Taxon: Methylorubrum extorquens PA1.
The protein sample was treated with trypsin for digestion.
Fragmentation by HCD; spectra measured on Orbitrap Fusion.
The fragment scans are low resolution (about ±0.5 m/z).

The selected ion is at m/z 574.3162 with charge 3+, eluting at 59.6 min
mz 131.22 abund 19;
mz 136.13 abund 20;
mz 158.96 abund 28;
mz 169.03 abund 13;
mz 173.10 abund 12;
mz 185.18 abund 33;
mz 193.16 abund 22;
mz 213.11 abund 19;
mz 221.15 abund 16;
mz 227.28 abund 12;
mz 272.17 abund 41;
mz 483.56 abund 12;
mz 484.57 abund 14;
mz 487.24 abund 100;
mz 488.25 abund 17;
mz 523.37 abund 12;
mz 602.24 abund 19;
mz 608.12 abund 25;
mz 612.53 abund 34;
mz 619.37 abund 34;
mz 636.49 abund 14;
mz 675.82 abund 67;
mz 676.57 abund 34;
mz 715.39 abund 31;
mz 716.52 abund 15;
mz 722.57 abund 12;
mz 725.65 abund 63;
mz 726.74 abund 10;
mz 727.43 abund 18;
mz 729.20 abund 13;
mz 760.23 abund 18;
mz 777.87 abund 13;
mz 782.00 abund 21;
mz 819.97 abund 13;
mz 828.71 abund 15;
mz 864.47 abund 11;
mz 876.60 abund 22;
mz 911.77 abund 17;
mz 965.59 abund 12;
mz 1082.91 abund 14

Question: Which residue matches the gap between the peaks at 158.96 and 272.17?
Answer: Observed 113.21, residue mass 113.08, matched to leucine or isoleucine (L/I).

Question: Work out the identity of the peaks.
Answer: y5 at 487.24; y6 +D at 602.24; y7 +L at 715.39; y9 +HL at 965.59; y9++ at 483.56; y12++ +SNA at 619.37; y13++ +L at 675.82; y14++ +V at 725.65; y15++ +L at 782.00; b2 +SA at 158.96; b3 +L at 272.17; y5 M+1 at 488.25; y7 M+1 at 716.52

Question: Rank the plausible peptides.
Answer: SALVLSNAHLLDPASGR (confidence 0.99)

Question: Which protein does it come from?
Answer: Dihydroorotase (BK022_24310, A0A1S1P0F7), residues 2 to 18 (other genes whose proteins hold it: 1).

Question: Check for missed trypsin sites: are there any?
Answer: Missed sites: 0.

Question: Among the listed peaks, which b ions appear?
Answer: b2 and b3.

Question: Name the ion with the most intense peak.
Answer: It is y5 at m/z 487.24: the last 5 residues (PASGR), charge 1+.